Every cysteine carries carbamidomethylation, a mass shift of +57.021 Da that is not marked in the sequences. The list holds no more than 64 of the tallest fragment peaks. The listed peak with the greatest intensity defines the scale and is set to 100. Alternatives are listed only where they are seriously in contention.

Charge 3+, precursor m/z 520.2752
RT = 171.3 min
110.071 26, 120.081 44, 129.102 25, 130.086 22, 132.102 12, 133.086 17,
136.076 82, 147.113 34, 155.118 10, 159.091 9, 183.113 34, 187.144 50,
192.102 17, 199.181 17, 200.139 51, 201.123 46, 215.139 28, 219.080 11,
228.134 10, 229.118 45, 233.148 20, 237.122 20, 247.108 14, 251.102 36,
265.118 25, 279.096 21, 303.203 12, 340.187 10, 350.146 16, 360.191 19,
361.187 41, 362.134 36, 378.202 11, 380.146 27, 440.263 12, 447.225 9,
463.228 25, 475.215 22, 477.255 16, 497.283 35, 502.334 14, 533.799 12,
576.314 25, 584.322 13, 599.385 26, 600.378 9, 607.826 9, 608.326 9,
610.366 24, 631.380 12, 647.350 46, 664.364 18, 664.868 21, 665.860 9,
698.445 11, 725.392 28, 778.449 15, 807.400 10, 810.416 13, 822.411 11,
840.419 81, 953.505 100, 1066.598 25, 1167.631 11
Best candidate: IDYTILDDIGHGVK [very high, 99%]
Modified residues: none | Elemental formula: C70H111N17O23 | Monoisotopic mass: 1557.8039 Da | Protein match: Abl interactor 2 (ABI2, Q9NYB9) | Position in protein: 141-154 | Protein's organism: Homo sapiens
Labelled peaks: y9 = 953.505 | immonium Y = 136.076 | y8 = 840.419 | internal TI-28 = 187.144 | a2 = 201.123 | b2 = 229.118 | internal DYT-18 = 362.134 | internal DY-28 = 251.102 | y5 = 497.283 | y1 = 147.113 | y7 = 725.392 | internal TI = 215.139 | internal DYT = 380.146 | immonium H = 110.071 | internal YT = 265.118 | y1-18 = 129.102 | y10 = 1066.598 | y6 = 610.366 | b4-18 = 475.215 | y1-17 = 130.086 | internal DY = 279.096 | internal YT-28 = 237.122 | internal YTI-18 = 360.191 | y9(2+) = 477.255 | internal YT-18 = 247.108 | y11(2+) = 584.322 | y10(2+) = 533.799 | y4 = 440.263 | y3 = 303.203 | y11 = 1167.631 | internal YTI = 378.202 | y8-18 = 822.411 | y12(2+) = 665.860

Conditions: Organism: Homo sapiens. Sample details: material: peripheral blood mononuclear cell nuclear extract; treatment: none (nuclear proteome); extract: nuclear extract, FASP digest; method: label-free, SAX fractionation; fraction: SAX pH 5. Precursors were fragmented using HCD.